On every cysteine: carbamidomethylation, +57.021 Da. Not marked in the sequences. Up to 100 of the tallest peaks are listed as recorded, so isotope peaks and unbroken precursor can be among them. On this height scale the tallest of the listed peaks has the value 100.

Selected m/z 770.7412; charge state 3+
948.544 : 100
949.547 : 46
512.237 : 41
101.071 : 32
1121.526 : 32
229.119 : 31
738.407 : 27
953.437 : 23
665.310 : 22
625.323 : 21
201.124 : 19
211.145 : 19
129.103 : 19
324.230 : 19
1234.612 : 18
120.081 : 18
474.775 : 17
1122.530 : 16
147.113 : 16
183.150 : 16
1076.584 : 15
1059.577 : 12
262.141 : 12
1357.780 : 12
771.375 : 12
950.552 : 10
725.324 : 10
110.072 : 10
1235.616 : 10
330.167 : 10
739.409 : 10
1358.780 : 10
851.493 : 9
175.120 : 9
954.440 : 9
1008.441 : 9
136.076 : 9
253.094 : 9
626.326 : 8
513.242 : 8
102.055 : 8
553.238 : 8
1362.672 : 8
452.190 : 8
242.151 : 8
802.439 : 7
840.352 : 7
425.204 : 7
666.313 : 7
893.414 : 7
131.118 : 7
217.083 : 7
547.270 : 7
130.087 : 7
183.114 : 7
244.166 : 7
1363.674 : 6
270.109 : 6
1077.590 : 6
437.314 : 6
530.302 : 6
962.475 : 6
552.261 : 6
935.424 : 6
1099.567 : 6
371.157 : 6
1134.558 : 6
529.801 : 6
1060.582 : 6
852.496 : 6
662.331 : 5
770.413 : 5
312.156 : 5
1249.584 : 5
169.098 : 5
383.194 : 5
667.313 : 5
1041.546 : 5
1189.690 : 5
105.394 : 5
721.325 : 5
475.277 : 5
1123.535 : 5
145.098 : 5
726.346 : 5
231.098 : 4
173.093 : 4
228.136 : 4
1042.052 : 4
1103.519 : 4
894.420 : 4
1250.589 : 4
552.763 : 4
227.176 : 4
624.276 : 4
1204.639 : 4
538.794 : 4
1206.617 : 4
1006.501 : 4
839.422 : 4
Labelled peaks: y1 +K (147.113), y2 +D (262.141), y3 +Y (425.204), y4 +S (512.237), y5 +I (625.323), y6 +L (738.407), y7 +L (851.493), y8 +P (948.544), y8²⁺ (474.775), y10 +LQ (1189.690), y12 +PA (1357.780), y19²⁺ (1041.546), b2 +ID (229.119), b3 +T (330.167), b9 (953.437), b11 +PA (1121.526), b12 +L (1234.612), b13 +Q (1362.672), y1-H2O (129.103), y1-NH3 (130.087), y9-NH3 (1059.577), y9-H2O²⁺ (529.801), b3-H2O (312.156), b4-H2O (383.194), b9-H2O (935.424), b11-H2O (1103.519), b11-H2O²⁺ (552.261), a2 (201.124), a12 (1206.617), TA-CO internal (145.098), PA internal (169.098), TA internal (173.093), PL-CO internal (183.150), PL internal (211.145), DT internal (217.083), LL internal (227.176), LQ internal (242.151), HD internal (253.094), PLL internal (324.230), PLLI internal (437.314), AQHD internal (452.190), Q immonium (101.071), H immonium (110.072), Y immonium (136.076), y8²⁺ iso1 (475.277), y4 iso1 (513.242), y9-H2O²⁺ iso1 (530.302), b11-H2O²⁺ iso1 (552.763), y5 iso1 (626.326), y6 iso1 (739.409), y7 iso1 (852.496), y8 iso1 (949.547), y8 iso2 (950.552), b9 iso1 (954.440), y19²⁺ iso1 (1042.052), y9-NH3 iso1 (1060.582), b11 iso1 (1122.530), b11 iso2 (1123.535), b12 iso1 (1235.616), y12 iso1 (1358.780), b13 iso1 (1363.674)
Top hit: IDTATAQHDPALQPLLISYDK
Probability: 99%
Modified residues: none
Molecular formula: C103H164N26O34
Theoretical neutral mass: 2309.1903 Da
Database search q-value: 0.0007
Neutral mass: 2309.202 Da

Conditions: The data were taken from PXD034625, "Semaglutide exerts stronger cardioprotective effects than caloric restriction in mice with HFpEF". Organism: Mus musculus. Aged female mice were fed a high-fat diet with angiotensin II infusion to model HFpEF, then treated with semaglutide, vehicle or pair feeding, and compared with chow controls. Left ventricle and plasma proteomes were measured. Proteins from plasma digested with trypsin, peptides fractionated offline (Dionex Ultimate 3000), separated by Easy-nLC 1200 and measured on Orbitrap Exploris 480 or Q Exactive HF; DDA library runs, DIA for samples. Experimental condition: material: blood plasma. Enzyme used for proteolysis: trypsin. Fragmentation was carried out by HCD.